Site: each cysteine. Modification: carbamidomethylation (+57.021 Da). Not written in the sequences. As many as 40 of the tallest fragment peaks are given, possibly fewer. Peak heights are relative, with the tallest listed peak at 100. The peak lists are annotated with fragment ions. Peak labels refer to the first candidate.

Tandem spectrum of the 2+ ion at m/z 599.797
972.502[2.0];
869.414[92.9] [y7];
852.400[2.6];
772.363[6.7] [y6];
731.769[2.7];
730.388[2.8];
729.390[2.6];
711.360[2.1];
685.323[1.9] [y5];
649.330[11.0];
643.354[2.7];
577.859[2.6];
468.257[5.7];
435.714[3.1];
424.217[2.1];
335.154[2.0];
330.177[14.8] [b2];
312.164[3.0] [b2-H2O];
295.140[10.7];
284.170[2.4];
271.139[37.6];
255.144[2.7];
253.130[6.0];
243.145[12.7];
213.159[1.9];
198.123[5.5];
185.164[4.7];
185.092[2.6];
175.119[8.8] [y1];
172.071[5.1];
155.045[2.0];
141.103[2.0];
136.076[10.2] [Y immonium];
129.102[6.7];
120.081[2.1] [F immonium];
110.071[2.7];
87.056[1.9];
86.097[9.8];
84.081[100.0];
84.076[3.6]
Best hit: SK(gg)PSYFAER
Estimated confidence: 98%
Formula: C53H79N15O17
Intensity explained: 35%
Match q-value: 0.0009
Protein: Annexin A4 (Anxa4, P97429)
Measured neutral mass: 1197.579 Da
Stretches of unproven order: S1-K2, Y5-E8

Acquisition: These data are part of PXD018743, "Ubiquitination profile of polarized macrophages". The sample comes from Mus musculus. Experimental condition: material: macrophages; treatment: vehicle (PBS); extract: K-ε-GG ubiquitin remnant peptide enrichment. The proteins were cleaved with trypsin. MS2 spectra: HCD, acquired on Q Exactive.